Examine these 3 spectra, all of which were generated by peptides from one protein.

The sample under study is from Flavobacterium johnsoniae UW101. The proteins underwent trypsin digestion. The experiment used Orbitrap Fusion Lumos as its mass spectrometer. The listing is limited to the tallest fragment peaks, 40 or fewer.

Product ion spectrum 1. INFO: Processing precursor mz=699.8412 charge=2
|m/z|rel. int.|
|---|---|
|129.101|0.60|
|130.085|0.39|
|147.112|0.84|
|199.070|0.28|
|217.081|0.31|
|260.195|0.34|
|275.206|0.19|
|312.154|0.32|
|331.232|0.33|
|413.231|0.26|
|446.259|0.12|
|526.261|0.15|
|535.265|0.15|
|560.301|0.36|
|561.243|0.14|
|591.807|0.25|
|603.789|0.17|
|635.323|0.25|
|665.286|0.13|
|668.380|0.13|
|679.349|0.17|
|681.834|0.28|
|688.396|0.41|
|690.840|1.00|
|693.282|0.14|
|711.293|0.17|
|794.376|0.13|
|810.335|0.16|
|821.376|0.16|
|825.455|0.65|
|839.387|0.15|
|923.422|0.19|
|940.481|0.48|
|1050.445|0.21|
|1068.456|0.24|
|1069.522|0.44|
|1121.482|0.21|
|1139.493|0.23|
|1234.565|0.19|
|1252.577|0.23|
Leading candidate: ESIEDHKNDALK [secure, 99%]
What each peak is:
y1: 147.112
y2: 260.195
y3: 331.232
y4: 446.259
y5: 560.301
y6: 688.396
y7: 825.455
y7++: 413.231
y8: 940.481
y9: 1069.522
y9++: 535.265
y10++: 591.807
y11++: 635.323
b2: 217.081
b6: 711.293
b7: 839.387
b9: 1068.456
b10: 1139.493
b11: 1252.577
y1-H2O: 129.101
y1-NH3: 130.085
y9-H2O++: 526.261
b2-H2O: 199.070
b3-H2O: 312.154
b6-H2O: 693.282
b7-H2O: 821.376
b9-H2O: 1050.445
b10-H2O: 1121.482
b10-H2O++: 561.243
b11-H2O: 1234.565
prec-H2O++: 690.840

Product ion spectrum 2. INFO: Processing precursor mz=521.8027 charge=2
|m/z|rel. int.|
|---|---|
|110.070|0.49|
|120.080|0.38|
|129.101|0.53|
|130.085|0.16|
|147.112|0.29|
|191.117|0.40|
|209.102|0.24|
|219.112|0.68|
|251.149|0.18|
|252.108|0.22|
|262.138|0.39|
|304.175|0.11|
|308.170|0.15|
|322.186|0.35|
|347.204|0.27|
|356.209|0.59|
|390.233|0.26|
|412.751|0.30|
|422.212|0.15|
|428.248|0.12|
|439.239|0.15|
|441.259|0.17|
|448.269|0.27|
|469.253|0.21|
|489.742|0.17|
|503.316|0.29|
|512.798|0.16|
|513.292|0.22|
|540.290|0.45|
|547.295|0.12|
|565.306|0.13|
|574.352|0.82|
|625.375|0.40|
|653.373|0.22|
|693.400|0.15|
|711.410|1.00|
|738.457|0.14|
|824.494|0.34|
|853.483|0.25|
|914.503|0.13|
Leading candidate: FAIHAIKDK [secure, 99%]
What each peak is:
y1: 147.112
y2: 262.138
y3: 390.233
y4: 503.316
y5: 574.352
y6: 711.410
y6++: 356.209
y7: 824.494
y7++: 412.751
y8++: 448.269
b2: 219.112
b4: 469.253
b5: 540.290
b6: 653.373
y1-H2O: 129.101
y1-NH3: 130.085
y6-H2O: 693.400
y6-H2O++: 347.204
a2: 191.117
a4: 441.259
a6: 625.375
prec-H2O++: 512.798
prec-NH3++: 513.292
internal-HA: 209.102
internal-IH: 251.149
internal-AIH: 322.186
internal-AIKD: 428.248
imm(H): 110.070
imm(F): 120.080

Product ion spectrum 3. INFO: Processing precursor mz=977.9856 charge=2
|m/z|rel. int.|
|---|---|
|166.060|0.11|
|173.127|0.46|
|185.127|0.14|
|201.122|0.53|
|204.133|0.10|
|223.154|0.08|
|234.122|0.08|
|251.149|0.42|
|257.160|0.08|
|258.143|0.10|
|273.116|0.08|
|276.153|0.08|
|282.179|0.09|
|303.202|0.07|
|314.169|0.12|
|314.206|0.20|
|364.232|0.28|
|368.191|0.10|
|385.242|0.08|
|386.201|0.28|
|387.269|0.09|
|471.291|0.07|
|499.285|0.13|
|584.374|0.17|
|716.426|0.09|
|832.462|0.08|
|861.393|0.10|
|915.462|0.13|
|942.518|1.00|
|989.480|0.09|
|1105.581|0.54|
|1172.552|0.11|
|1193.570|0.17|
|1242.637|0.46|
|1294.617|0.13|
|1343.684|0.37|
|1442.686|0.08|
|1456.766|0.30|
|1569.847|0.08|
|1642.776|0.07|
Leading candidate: TVLAEFTGFKNDQDLEK [secure, 99%]
What each peak is:
y2: 276.153
y7: 861.393
y8: 989.480
y10: 1193.570
y11: 1294.617
b2: 201.122
b3: 314.206
b4: 385.242
y2-H2O: 258.143
a2: 173.127
internal-LAE: 314.169

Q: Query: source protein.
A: Restriction endonuclease type IV Mrr domain-containing protein (Fjoh_3574, A5FDZ1).

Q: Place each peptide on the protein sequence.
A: FAIHAIKDK (108-116), TVLAEFTGFKNDQDLEK (227-243), ESIEDHKNDALK (360-371).

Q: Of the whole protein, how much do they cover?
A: Covered: 38 of 468 residues = 8%.